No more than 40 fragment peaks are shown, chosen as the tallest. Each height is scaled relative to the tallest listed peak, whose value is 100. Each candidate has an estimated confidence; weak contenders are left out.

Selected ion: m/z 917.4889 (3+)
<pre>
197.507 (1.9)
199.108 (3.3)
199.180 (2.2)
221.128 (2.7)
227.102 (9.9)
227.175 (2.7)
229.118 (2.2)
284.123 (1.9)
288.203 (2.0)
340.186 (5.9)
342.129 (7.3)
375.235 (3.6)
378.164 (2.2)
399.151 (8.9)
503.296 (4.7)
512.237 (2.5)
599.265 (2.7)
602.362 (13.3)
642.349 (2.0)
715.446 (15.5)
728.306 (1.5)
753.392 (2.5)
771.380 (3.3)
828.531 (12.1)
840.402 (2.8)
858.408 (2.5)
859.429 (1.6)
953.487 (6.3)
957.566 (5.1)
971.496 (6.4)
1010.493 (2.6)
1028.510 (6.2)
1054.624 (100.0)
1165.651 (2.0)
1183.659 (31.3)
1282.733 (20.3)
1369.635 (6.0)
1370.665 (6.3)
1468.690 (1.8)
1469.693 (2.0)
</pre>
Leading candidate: LLETGGAESLGPEDVVEPEIIVQSIR
P(correct): 99%
Elemental formula: C120H200N30O43; Precursor mass error: +2.3 ppm; Matched intensity: 92%; Organism: Sordaria macrospora
Assignments:
288.203  y2
375.235  y3
503.296  y4
602.362  y5
715.446  y6
828.531  y7
957.566  y8
1054.624  y9
1183.659  y10
1282.733  y11
227.175  b2
642.349  b7
771.380  b8
858.408  b9
971.496  b10
1028.510  b11
1369.635  b14
1468.690  b15
1165.651  y10-H2O
753.392  b8-H2O
840.402  b9-H2O
953.487  b10-H2O
199.180  a2
199.108  int(PE-CO)
227.102  int(PE)
229.118  int(VE)
284.123  int(GPE)
340.186  int(PEI)
342.129  int(PED)
399.151  int(GPED)
1469.693  b15 M+1

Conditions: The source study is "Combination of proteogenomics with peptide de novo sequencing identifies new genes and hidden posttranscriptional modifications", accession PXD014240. Taxonomy: Sordaria macrospora. Experimental condition: strain: R19027 (wild type); genotype: wild type; genome: PRJNA391581; material: mycelium; time: 7 days; medium: BMM liquid medium; method: trypsin digestion, pH 8. Digested with trypsin.